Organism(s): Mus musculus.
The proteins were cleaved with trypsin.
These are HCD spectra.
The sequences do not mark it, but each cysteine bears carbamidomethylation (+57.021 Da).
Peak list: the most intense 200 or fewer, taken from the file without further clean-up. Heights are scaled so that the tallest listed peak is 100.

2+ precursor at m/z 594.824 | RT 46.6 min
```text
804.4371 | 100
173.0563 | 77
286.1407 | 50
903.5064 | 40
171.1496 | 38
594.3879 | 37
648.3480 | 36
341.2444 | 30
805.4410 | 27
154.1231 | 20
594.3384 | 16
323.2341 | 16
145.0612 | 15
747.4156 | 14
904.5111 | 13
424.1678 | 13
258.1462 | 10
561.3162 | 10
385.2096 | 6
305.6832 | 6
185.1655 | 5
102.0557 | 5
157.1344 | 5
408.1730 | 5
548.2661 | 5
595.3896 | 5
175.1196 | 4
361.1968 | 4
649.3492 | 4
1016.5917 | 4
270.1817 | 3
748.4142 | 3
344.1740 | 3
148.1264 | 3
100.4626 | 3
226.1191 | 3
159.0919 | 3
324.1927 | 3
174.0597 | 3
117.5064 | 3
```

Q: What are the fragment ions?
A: 175.1196 [y1 +R]; 361.1968 [y2 +W]; 561.3162 [y4 +TV]; 648.3480 [y5 +S]; 747.4156 [y6 +V]; 804.4371 [y7 +G]; 903.5064 [y8 +V]; 1016.5917 [y9 +I]; 173.0563 [b1 +[+43.0058]-E]; 286.1407 [b2 +I]; 385.2096 [b3 +V]; 344.1740 [y2-NH3]; 145.0612 [a1]; 258.1462 [a2]; 270.1817 [internal IVG]; 102.0557 [immonium E]; 159.0919 [immonium W]; 174.0597 [b1 13C]; 649.3492 [y5 13C]; 748.4142 [y6 13C]; 805.4410 [y7 13C]; 904.5111 [y8 13C]

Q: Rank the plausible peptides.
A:
1. [+43.0058]-EIVGVSTVWR (prob. 90%)

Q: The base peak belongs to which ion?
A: m/z 804.4371 is assigned as y7, that is, the last 7 residues (GVSTVWR), charge 1+.